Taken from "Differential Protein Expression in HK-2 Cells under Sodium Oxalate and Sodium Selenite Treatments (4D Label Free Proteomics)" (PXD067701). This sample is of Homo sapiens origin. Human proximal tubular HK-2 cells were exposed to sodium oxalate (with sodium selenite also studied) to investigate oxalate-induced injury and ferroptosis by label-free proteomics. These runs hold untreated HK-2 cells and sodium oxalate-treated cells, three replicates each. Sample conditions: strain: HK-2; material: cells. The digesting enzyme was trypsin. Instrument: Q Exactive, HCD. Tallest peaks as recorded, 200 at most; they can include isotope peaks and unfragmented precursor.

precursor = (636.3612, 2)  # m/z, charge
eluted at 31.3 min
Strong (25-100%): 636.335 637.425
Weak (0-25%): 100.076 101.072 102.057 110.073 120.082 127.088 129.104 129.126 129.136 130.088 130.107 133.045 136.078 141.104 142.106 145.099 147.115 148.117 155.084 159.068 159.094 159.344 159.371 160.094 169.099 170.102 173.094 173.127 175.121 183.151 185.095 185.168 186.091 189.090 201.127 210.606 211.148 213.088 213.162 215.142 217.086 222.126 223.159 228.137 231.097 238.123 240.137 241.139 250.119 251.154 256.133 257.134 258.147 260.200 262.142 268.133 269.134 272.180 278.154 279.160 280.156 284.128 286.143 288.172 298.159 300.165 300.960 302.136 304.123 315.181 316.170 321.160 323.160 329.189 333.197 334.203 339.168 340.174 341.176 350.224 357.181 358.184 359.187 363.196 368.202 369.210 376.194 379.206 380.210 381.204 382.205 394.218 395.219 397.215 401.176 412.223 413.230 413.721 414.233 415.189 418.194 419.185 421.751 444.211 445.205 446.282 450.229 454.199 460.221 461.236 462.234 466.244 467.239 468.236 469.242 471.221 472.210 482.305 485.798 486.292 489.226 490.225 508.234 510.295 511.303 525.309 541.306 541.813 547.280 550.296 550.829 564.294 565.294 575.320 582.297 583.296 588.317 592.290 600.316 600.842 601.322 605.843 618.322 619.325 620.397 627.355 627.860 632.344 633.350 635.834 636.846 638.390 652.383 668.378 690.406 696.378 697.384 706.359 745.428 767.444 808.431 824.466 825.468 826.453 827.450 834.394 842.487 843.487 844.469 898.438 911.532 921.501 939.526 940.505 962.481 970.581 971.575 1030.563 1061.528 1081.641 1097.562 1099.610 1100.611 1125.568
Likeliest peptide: ATEKPLGELWK
Confidence: almost certain
Molecular formula: C59H94N14O17
Theoretical neutral mass: 1270.6921 Da
Precursor mass error: +12.3 ppm
Share of listed intensity explained: 33%
Species: Homo sapiens
Order not fixed by the main ion series: none
Peak assignments: imm(E) 102.057, y1-H2O 129.104, y1-NH3 130.088, a2 145.099, y1 147.115, y1 13C 148.117, b2-H2O 155.084, imm(W) 159.094, b2 173.094, b3-H2O 284.128, b3 302.136, y2-NH3 316.170, y2 333.197, y2 13C 334.203, PLGE internal 397.215, b4-H2O 412.223, b4-H2O 13C 413.230, b8(2+) 413.721, y7(2+) 421.751, y3 446.282, y8(2+) 485.798, PLGEL internal 510.295, y9-H2O(2+) 541.306, y9-H2O(2+) 13C 541.813, y4 575.320, y10(2+) 600.842, parent-H2O(2+) 627.355, parent-H2O(2+) 13C 627.860, y5 632.344, y5 13C 633.350, PLGELW internal 696.378, PLGELW internal 13C 697.384, y6 745.428, b8-H2O 808.431, y7-H2O 824.466, y7-H2O 13C 825.468, b8 826.453, b8 13C 827.450, y7 842.487, y7 13C 843.487, a9 911.532, b9-H2O 921.501, b9 939.526, y8 970.581, y8 13C 971.575, y9 1099.610, y9 13C 1100.611